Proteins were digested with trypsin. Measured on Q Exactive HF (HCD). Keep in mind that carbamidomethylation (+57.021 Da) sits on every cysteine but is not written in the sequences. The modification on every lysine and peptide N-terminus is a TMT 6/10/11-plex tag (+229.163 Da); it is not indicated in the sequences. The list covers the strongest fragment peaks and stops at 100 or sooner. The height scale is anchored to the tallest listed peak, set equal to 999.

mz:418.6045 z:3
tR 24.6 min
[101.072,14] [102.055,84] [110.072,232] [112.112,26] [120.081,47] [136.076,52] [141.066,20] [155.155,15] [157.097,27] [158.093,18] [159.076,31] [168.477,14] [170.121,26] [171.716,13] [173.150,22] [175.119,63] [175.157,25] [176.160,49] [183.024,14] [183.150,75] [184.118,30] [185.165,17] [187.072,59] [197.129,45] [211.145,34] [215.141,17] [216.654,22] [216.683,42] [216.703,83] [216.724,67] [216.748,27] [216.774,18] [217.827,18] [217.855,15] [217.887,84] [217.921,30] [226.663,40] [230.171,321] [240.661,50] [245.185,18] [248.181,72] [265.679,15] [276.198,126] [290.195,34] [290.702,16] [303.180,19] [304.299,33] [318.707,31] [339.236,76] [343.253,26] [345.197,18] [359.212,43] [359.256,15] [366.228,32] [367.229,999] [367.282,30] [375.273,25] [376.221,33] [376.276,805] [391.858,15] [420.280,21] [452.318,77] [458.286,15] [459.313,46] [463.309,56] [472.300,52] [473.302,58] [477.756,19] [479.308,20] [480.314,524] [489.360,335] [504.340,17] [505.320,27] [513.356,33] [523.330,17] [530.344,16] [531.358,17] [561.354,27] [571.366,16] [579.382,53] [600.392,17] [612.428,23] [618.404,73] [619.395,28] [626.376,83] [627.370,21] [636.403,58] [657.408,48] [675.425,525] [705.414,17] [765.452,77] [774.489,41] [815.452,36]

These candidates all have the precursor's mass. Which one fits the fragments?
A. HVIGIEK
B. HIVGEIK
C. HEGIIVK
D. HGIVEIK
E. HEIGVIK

Final answer: B, HIVGEIK. How many b and y ions match? 10 for A, 15 for B, 3 for C, 9 for D and 6 for E.

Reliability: firm
What each peak is:
367.229: b1+
376.276: y1+
675.425: y4+
480.314: b2+
489.360: y2+
230.171: tag ion
110.072: immonium H
102.055: immonium E
765.452: b5+
452.318: a2+
339.236: a1+
618.404: y3+
187.072: internal GE
636.403: b4+
579.382: b3+
240.661: b2++
657.408: y4-H2O+
774.489: y5+
290.195: b3++
159.076: internal GE-CO
318.707: b4++
184.118: b1++
157.097: internal VG
245.185: y2++
600.392: y3-H2O+